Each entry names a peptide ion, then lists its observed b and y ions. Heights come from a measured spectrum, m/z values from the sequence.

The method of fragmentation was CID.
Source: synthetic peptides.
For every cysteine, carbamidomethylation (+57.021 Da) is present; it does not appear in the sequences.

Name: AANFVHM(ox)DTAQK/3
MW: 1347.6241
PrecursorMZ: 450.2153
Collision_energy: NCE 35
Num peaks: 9
143.081 50 b2+
257.124 10 b3+
404.193 30 b4+
423.692 40 y7++
473.227 150 y8++
546.761 130 y9++
603.782 999 y10++
639.301 130 y11++
640.320 20 b6+

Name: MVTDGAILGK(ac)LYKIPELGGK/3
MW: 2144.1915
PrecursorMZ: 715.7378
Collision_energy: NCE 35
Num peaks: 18
231.116 40 b2+
447.191 10 b4+
503.282 10 y5+
575.249 10 b6+
600.335 60 y6+
644.387 20 y11++
672.898 130 y12++
688.333 20 b7+
729.440 90 y13++
773.439 40 b14++
785.982 100 y14++
801.417 30 b8+
821.965 30 b15++
850.011 120 y16++
907.525 110 y17++
958.049 999 y18++
1007.583 80 y19++
1304.692 10 b12+

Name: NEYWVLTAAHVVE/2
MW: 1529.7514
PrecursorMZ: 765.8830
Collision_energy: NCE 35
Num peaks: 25
244.093 30 b2+
247.129 40 y2+
346.197 10 y3+
407.156 160 b3+
483.256 100 y4+
554.293 110 y5+
562.809 20 y10++
593.235 430 b4+
625.330 180 y6+
642.822 999 b11++
644.340 50 y11++
692.304 739 b5+
708.862 20 y12++
726.378 280 y7+
805.388 130 b6+
839.462 230 y8+
906.436 120 b7+
938.531 190 y9+
977.473 80 b8+
1048.510 90 b9+
1124.610 140 y10+
1185.569 120 b10+
1284.637 390 b11+
1287.673 100 y11+
1383.706 120 b12+

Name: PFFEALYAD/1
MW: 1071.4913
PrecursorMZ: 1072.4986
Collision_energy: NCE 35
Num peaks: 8
392.197 40 b3+
521.239 160 b4+
592.277 240 b5+
681.309 10 y6+
705.361 649 b6+
828.377 20 y7+
868.424 999 b7+
939.461 819 b8+

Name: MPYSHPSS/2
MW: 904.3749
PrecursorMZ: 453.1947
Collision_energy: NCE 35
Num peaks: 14
193.082 20 y2+
214.100 50 y4++
229.101 80 b2+
290.135 440 y3+
339.148 140 y6++
357.157 20 b6++
387.674 999 y7++
392.164 180 b3+
400.673 380 b7++
427.194 40 y4+
514.226 90 y5+
616.255 420 b5+
677.289 330 y6+
774.342 759 y7+

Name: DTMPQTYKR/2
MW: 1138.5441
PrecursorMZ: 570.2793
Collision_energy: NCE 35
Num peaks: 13
175.119 40 y1+
217.082 50 b2+
303.214 30 y2+
348.122 20 b3+
396.722 999 y6++
462.242 420 y7++
466.277 40 y3+
512.766 450 y8++
695.383 60 y5+
792.436 909 y6+
837.345 20 b7+
923.477 50 y7+
965.440 20 b8+

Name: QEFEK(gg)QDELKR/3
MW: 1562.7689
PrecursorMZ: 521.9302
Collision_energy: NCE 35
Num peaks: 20
175.119 106 y1+
208.653 47 y3++
258.108 24 b2+
273.174 106 y4++
303.214 94 y2+
330.687 212 y5++
388.682 188 b5++
394.717 376 y6++
405.177 12 b3+
416.298 235 y3+
510.225 999 b7++
515.786 212 y7++
534.219 35 b4+
545.341 223 y4+
580.307 635 y8++
653.841 916 y9++
660.367 353 y5+
695.336 47 b10++
776.357 24 b5+
788.426 94 y6+

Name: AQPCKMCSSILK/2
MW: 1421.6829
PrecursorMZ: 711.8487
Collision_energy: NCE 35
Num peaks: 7
547.345 10 y5+
563.774 10 y9++
612.301 999 y10++
838.416 40 y7+
966.511 30 y8+
1223.594 200 y10+
1276.585 20 b11+

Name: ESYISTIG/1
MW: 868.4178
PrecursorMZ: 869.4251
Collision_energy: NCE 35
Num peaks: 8
380.145 19 b3+
490.287 19 y5+
493.229 75 b4+
580.261 38 b5+
653.350 19 y6+
681.309 207 b6+
740.383 94 y7+
794.393 999 b7+

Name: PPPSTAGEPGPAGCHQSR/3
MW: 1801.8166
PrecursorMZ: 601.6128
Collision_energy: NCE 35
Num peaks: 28
195.113 14 b2+
262.151 29 y2+
264.138 29 y4++
344.153 14 y5++
372.664 72 y6++
390.210 58 y3+
456.709 333 y8++
480.245 29 b5+
485.220 43 y9++
527.268 58 y4+
533.746 999 y10++
551.282 58 b6+
626.778 72 y12++
662.297 72 y13++
687.299 58 y5+
707.314 29 b15++
712.820 72 y14++
737.346 405 b8+
744.321 174 y6+
756.336 58 y15++
771.344 43 b16++
804.863 782 y16++
815.358 58 y7+
853.389 145 y17++
891.421 87 b10+
912.410 72 y8+
969.432 43 y9+
1066.485 87 y10+